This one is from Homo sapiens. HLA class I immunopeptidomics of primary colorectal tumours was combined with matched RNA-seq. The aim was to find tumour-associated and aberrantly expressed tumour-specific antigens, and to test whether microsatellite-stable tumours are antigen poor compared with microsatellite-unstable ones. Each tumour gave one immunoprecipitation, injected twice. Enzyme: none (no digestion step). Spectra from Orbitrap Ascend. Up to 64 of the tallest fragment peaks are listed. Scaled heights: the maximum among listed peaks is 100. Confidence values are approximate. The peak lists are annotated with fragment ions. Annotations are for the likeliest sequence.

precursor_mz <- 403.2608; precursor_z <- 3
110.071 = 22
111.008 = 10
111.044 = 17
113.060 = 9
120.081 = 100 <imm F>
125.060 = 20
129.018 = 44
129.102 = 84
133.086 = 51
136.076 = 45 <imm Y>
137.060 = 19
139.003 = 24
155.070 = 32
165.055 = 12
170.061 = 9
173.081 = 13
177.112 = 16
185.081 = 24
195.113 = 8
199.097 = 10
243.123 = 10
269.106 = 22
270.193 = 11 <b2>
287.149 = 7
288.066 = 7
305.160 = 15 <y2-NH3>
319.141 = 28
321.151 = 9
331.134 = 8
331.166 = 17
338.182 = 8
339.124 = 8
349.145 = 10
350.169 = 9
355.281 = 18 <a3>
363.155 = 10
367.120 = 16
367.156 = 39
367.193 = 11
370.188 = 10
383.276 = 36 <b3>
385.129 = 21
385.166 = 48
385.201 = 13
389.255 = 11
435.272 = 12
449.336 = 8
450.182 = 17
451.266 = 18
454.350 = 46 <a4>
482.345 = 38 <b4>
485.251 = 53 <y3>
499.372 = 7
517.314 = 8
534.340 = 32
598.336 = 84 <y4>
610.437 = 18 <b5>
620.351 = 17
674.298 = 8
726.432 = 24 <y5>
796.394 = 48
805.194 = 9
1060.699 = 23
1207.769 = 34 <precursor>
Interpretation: RLLVKLYRF (99%)
PTMs: none
Monoisotopic mass: 1206.7601 Da
Backbone bonds with an ion: 5 of 8
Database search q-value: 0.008
Residues whose order the peaks leave open: R1-L2, Y7-F9